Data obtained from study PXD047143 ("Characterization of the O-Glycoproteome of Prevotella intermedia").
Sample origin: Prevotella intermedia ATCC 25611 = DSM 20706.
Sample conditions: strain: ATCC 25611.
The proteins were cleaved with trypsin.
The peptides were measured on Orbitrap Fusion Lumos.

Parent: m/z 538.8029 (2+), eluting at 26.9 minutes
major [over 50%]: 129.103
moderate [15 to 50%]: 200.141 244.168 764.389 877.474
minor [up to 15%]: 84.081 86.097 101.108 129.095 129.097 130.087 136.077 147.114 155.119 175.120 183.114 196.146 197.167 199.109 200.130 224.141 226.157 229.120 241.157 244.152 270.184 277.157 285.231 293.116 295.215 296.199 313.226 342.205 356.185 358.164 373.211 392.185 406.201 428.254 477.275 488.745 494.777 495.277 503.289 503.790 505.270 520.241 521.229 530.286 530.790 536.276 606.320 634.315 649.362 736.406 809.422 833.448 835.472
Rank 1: no confident match
Measured neutral mass: 1075.591 Da